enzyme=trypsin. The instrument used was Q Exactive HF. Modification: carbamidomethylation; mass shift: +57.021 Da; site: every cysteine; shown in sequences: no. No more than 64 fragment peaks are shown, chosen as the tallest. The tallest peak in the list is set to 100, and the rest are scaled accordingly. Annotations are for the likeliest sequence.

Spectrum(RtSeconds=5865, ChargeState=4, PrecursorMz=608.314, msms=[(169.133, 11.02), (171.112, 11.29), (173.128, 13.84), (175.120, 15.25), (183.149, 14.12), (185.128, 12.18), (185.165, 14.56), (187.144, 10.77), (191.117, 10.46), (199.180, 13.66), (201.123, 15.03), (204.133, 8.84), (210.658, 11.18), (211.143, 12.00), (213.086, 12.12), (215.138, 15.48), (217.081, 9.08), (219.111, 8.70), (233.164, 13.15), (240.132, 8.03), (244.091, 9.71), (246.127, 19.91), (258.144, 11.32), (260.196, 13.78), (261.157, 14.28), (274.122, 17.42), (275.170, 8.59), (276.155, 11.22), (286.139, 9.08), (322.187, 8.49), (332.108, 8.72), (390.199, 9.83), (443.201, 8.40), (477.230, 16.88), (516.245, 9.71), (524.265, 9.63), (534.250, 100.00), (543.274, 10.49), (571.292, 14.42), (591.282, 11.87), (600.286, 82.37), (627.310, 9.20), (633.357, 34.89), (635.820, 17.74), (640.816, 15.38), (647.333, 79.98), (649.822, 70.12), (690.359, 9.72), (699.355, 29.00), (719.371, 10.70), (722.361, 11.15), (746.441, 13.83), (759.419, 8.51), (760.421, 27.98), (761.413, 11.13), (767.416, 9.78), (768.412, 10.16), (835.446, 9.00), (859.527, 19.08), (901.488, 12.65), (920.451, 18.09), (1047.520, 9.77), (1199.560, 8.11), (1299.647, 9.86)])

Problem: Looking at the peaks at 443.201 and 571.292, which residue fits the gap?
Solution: A gap of 128.091 fits lysine (K), residue mass 128.095.

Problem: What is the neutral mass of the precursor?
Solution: 2429.227 Da, found by subtracting 1.00728 from the m/z and multiplying the difference by 4.

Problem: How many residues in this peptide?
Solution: Residues: 22.

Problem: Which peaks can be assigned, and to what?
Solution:
171.112: int(IG)
173.128: int(VT-CO)
191.117: int(AF-CO)
201.123: int(VT)
217.081: int(TD)
219.111: int(AF)
244.091: int(NE)
246.127: int(LC-CO)
258.144: y(2)-H2O
274.122: int(LC)
276.155: y(2)
332.108: int(TDD)
390.199: y(3)
443.201: b(4)
477.230: y(4)
516.245: y(5)-H2O
534.250: y(5)
571.292: b(5)
591.282: b(11)-H2O 2+
600.286: b(11) 2+
640.816: b(12)-H2O 2+
647.333: y(6)
649.822: b(12) 2+
690.359: b(13)-H2O 2+
699.355: b(13) 2+
722.361: y(13)-H2O 2+
760.421: y(7)
767.416: b(7)
920.451: y(8)
1199.560: b(11)

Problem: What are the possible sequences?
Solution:
1. SAFHKPVTTDDVVLCIIGSNEK: secure, 99%

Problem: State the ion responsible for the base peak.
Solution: Assignment for m/z 534.250: y(5), i.e. the last 5 residues (GSNEK), charge 1+.

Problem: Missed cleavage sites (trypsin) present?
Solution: None.